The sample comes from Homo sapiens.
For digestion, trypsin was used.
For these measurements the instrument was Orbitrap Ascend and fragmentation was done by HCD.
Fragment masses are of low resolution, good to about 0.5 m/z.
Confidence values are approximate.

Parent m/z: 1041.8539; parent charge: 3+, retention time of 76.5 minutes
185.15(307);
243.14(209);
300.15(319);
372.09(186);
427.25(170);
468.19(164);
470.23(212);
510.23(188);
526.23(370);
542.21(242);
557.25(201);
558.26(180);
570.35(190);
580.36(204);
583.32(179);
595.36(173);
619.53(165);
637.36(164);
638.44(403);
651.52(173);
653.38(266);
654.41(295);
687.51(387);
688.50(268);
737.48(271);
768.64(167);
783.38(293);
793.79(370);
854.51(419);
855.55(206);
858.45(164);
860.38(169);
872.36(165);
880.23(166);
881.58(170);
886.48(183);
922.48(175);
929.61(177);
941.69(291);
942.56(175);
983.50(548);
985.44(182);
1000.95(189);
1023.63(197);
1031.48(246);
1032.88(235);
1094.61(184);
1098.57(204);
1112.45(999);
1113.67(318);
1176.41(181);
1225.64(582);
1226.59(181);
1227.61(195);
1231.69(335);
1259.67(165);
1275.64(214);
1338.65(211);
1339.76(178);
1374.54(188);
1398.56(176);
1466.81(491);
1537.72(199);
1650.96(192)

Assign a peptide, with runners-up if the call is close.
- SQDDEIGDGTTGVVVLAGALLEEAEQLLDR(+10.01) (99%)

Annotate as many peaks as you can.
185.15: y(1)+
300.15: y(2)+
526.23: y(4)+
654.41: y(5)+
783.38: y(6)+
854.51: y(7)+
983.50: y(8)+
1112.45: y(9)+
1225.64: y(10)+
1338.65: y(11)+
1466.81: y(13)+
1537.72: y(14)+
1650.96: y(15)+
860.38: b(8)+
1176.41: b(12)+
1275.64: b(13)+
638.44: b(13)++
1374.54: b(14)+
737.48: b(15)++
793.79: b(16)++
637.36: y(5)-NH3+
557.25: b(5)-H2O+ or y(9)++
855.55: y(7)+ M+1
1226.59: y(10)+ M+1

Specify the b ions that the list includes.
b8, b12, b13, b14, b15 and b16.

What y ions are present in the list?
y1, y2, y4, y5, y6, y7, y8, y9, y10, y11, y13, y14 and y15.

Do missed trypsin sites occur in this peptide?
None were missed.

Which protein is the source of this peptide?
T-complex protein 1 subunit epsilon (CCT5, P48643), residues 97 to 126.